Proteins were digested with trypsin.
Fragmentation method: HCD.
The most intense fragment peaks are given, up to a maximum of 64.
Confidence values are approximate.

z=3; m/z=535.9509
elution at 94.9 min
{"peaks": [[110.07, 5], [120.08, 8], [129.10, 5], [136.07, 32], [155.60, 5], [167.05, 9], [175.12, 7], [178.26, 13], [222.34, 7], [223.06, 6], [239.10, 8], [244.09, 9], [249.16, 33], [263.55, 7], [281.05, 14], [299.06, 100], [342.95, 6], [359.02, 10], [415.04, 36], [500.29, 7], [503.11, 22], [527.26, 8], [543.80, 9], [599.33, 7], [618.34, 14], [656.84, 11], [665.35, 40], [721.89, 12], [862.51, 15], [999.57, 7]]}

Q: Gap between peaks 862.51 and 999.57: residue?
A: Subtraction gives 137.06, which matches the residue mass of histidine (H) (137.06).

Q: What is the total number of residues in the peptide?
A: Length: 13 residues.

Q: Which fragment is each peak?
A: 175.12 is y1, 862.51 is y7, 999.57 is y8, 500.29 is y8 2+, 543.80 is y9 2+, 665.35 is y11 2+, 721.89 is y12 2+, 599.33 is y10-NH3 2+, 656.84 is y11-NH3 2+, 249.16 is a2, 244.09 is int. DQ, 110.07 is imm H, 120.08 is imm F, 136.07 is imm Y

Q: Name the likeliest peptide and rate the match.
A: YIDQSHSLNLFLR
Probability: 99%

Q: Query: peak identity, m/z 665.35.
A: The annotation at m/z 665.35 is y11 2+, which stands for the last 11 residues (DQSHSLNLFLR), charge 2+.